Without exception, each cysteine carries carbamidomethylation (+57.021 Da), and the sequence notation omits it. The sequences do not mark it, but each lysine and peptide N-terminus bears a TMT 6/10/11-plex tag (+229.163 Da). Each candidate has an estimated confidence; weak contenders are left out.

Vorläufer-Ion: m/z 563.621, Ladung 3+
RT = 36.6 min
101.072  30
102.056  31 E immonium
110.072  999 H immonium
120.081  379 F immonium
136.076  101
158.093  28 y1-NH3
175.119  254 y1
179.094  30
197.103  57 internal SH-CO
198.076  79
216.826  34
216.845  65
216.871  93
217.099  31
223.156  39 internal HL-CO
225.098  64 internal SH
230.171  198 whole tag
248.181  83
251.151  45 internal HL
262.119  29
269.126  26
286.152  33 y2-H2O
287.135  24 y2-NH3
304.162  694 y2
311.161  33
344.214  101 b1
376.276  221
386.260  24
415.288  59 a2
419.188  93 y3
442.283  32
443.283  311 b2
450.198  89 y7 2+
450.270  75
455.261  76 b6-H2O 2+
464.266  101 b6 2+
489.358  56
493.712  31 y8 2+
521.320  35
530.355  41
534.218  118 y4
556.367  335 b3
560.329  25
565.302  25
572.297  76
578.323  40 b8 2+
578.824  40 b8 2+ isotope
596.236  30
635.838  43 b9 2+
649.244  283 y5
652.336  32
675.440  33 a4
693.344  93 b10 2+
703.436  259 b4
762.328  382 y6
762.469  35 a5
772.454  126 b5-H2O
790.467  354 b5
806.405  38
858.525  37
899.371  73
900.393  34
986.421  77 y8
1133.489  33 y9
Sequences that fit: {"NVLFSHLDDN(+0.98)ER": "99%"}
Modified residues: deamidation on N10; Formula: C70[13C]4H114N19[15N]O25; Theoretical neutral mass: 1687.8369 Da; Explained intensity: 80%; Bond coverage: 11 of 11; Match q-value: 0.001; Neutral mass: 1687.841 Da; Order taken from the database: none

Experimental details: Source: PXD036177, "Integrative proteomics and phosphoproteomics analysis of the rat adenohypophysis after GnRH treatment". The sample originates from Rattus norvegicus. Experimental condition: material: adenohypophysis; multiplexed conditions: negative control and GnRH (gonadorelin) treated. Protease used: trypsin. Note that the data were acquired on Q Exactive HF with HCD fragmentation.